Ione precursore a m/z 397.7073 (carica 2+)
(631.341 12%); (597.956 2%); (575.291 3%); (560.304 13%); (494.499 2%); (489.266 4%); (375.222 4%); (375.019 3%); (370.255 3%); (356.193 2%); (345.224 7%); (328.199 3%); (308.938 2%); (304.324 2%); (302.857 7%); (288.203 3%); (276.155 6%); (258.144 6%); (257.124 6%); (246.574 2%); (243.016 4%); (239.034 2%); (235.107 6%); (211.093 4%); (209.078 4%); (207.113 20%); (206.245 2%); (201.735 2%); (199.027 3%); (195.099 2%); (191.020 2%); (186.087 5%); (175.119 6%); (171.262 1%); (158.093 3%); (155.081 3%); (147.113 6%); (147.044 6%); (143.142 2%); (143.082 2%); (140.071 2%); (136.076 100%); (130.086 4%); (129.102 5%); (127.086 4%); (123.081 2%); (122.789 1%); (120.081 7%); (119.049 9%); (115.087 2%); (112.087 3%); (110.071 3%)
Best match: YAANVEK (near certain)
Precursor mass error: +3.8 ppm | Measured neutral mass: 793.400 Da
Fragment assignments: {"immonium Y": 136.076, "a2": 207.113, "y5": 560.304, "y6": 631.341, "y2-H2O": 258.144, "AAN internal": 257.124, "y1": 147.113, "y2": 276.155, "b2": 235.107, "AN internal": 186.087, "y1-H2O": 129.102, "y3": 375.222, "y1-NH3": 130.086, "y4": 489.266, "AN-CO internal": 158.093, "AANV internal": 356.193, "AA internal": 143.082, "AA-CO internal": 115.087}

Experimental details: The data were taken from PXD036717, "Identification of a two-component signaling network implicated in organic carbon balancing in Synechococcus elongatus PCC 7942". Sampled organism(s): Synechococcus elongatus PCC 7942 = FACHB-805. Experimental condition: strain: PCC 7942; material: cells; genotype: sucrose export strain (CscB-SPS); extract: streptavidin-enriched biotinylated proteins; comparison: ManS-APEX2 bait versus parent strain without fusion. The digestion used trypsin. Instrument of acquisition: Q Exactive. Fragments with a clear isotope pattern were recalculated as singly charged ions.